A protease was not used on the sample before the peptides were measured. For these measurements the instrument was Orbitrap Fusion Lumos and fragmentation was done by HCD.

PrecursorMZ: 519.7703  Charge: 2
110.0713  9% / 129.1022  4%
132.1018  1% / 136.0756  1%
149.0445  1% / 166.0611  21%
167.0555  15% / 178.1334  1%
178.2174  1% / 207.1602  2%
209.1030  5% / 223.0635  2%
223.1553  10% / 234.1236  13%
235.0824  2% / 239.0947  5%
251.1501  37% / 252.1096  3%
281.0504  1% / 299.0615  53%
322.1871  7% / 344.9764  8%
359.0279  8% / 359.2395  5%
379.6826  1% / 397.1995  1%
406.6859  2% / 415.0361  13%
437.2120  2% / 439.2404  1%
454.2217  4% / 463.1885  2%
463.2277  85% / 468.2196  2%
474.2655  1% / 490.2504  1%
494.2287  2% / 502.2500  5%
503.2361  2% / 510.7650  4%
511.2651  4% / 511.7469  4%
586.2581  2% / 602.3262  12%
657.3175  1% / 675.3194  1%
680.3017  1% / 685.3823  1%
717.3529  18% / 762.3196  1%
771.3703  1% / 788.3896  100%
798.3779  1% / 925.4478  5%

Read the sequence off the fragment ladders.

The precursor ion at m/z 519.7703 carries charge 2+, so its neutral mass is 1037.526 Da.

Starting from water plus a proton (19.018), the y series reads from the C-terminus:
y1 132.1018: +113.0840 = L/I
y3 359.2395: +227.1377 = possibly A + R, or L/I + N, or Q + V (order not shown)
y4 474.2655: +115.0260 = D
y5 602.3262: +128.0607 = Q
y6 717.3529: +115.0267 = D
y7 788.3896: +71.0367 = A
y8 925.4478: +137.0582 = H
Gap from the last y ion to MH+: 113.09 = L/I

The b ladder begins at 1.007 (a proton) and is read from the N-terminus:
b2 251.1501: +250.1428 = possibly H + L/I (order not shown)
b3 322.1871: +71.0370 = A
b4 437.2120: +115.0249 = D
b6 680.3017: +243.0897 = possibly D + Q, or E + N, or G + W (order not shown)
How far from the last b ion to MH+ minus water? 340.22 = residues left unassigned

That gives LHADQD[227.1377 Da]L; these steps do not settle the rest. Read L as L or I.

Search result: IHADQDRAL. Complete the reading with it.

Gap 227.1377 -> RA (227.138)
Peptide mass: 1037.525 Da (calculated).

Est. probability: 0.99
Ion assignments: y7+ at 788.39, y8++ at 463.23, b2+ at 251.15, y6+ at 717.35, y5+ at 602.33, a2+ at 223.16, immonium H at 110.07, b3+ at 322.19, HA internal at 209.10, y8+ at 925.45, y3+ at 359.24, b8++ at 454.22, precursor-H2O++ 13C at 511.27, precursor-H2O++ at 510.77, b4+ at 437.21, y1+ at 132.10, b6+ at 680.30, y4+ at 474.27